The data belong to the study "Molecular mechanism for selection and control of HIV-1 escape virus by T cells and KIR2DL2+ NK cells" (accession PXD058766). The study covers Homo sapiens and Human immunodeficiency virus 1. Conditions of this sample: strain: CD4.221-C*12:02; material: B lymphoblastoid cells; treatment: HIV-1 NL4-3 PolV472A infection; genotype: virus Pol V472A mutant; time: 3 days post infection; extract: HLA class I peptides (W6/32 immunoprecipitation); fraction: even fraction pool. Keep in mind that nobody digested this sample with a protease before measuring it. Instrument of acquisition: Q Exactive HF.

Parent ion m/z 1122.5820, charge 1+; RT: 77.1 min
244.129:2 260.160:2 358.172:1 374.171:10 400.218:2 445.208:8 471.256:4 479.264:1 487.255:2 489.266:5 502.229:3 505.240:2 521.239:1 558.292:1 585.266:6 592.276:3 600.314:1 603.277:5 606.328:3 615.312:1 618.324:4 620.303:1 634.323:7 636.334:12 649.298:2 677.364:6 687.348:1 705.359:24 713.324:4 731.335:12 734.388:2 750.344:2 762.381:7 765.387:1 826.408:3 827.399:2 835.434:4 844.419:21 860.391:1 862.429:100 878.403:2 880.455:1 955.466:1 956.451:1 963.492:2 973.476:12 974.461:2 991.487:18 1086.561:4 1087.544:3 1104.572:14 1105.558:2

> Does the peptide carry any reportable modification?
No, none.

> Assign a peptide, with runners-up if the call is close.
FLPEFAGTQL
ID confidence: 99%

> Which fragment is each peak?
[(260.16, "y_2"), (489.27, "y_5"), (636.33, "y_6"), (862.43, "y_8"), (487.26, "b_4"), (634.32, "b_5"), (705.36, "b_6"), (762.38, "b_7"), (991.49, "b_9"), (400.22, "y_4-H2O"), (471.26, "y_5-H2O"), (618.32, "y_6-H2O"), (844.42, "y_8-H2O"), (687.35, "b_6-H2O"), (973.48, "b_9-H2O"), (974.46, "b_9-NH3"), (606.33, "a_5"), (677.36, "a_6"), (734.39, "a_7"), (963.49, "a_9"), (1104.57, "precursor-H2O"), (1105.56, "precursor-NH3"), (358.17, "AGTQ internal"), (374.17, "PEF internal"), (445.21, "PEFA internal"), (502.23, "PEFAG internal"), (603.28, "PEFAGT internal")]